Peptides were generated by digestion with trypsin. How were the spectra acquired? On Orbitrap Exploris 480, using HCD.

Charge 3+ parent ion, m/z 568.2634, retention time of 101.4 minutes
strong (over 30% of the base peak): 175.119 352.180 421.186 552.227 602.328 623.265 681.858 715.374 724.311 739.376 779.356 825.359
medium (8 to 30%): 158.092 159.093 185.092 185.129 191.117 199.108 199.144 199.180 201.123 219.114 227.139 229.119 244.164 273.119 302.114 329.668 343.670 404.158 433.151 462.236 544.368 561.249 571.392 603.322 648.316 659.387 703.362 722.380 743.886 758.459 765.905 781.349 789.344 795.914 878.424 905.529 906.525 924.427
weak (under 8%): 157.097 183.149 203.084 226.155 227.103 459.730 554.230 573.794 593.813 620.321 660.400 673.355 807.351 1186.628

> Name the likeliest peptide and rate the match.
AFKDWMVTTAMMDR
Confidence: very strong, 99%
Not ruled out: none

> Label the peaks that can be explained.
y1-NH3 = 158.092; imm W = 159.093; y1 = 175.119; a2 = 191.117; internal-VT = 201.123; internal-AM = 203.084; b2 = 219.114; y2-NH3 = 273.119; internal-DW = 302.114; y3-NH3 = 404.158; y3 = 421.186; internal-DWM = 433.151; b4 = 462.236; y4 = 552.227; internal-KDWM = 561.249; a5 = 620.321; y5 = 623.265; b5 = 648.316; y6 = 724.311; b6 = 779.356; y7-H2O = 807.351; y7 = 825.359; b7 = 878.424; y8 = 924.427